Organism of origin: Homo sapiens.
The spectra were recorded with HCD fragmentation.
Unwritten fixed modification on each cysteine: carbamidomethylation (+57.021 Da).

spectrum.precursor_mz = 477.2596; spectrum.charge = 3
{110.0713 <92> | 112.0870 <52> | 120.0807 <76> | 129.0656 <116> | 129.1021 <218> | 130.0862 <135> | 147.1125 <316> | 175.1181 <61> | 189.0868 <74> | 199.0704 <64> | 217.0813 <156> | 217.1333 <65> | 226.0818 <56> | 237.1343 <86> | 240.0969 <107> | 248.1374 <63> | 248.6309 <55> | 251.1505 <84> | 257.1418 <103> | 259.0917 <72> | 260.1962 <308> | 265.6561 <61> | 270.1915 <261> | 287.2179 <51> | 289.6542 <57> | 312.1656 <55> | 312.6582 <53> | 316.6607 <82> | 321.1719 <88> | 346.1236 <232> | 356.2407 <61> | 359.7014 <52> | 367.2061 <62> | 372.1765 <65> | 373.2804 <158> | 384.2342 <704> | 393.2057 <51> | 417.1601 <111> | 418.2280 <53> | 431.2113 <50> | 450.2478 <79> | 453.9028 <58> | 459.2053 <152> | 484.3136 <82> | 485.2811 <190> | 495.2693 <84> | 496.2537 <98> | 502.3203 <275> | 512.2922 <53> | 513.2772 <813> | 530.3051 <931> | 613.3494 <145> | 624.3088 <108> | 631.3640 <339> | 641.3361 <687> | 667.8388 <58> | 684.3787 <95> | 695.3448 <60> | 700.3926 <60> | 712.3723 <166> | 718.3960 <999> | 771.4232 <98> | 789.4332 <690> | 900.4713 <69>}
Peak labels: 147.1125 (y1) | 260.1962 (y2) | 373.2804 (y3) | 502.3203 (y4) | 631.3640 (y5) | 718.3960 (y6) | 359.7014 (y6++) | 789.4332 (y7) | 270.1915 (b2) | 384.2342 (b3) | 513.2772 (b4) | 257.1418 (b4++) | 641.3361 (b5) | 321.1719 (b5++) | 712.3723 (b6) | 129.1021 (y1-H2O) | 130.0862 (y1-NH3) | 484.3136 (y4-H2O) | 613.3494 (y5-H2O) | 700.3926 (y6-H2O) | 771.4232 (y7-H2O) | 900.4713 (y8-NH3) | 450.2478 (y8-H2O++) | 367.2061 (b3-NH3) | 495.2693 (b4-H2O) | 496.2537 (b4-NH3) | 248.1374 (b4-H2O++) | 248.6309 (b4-NH3++) | 624.3088 (b5-NH3) | 312.1656 (b5-H2O++) | 312.6582 (b5-NH3++) | 695.3448 (b6-NH3) | 356.2407 (a3) | 485.2811 (a4) | 684.3787 (a6) | 189.0868 (int SE-CO) | 199.0704 (int SE-H2O) | 217.0813 (int SE) | 259.0917 (int EE) | 346.1236 (int SEE) | 372.1765 (int EEI) | 417.1601 (int ASEE) | 459.2053 (int SEEI) | 112.0870 (imm R-NH3)
Top hit: RLNEQASEEILK
Posterior probability: 0.99
Molecular formula: C60H104N18O22
Calculated monoisotopic mass: 1428.7573 Da
Intensity explained: 80%
From protein: Protein SET (SET, Q01105)
Location: 57-68
Precursor neutral mass: 1428.757 Da
Residues the ladder does not order: R1-L2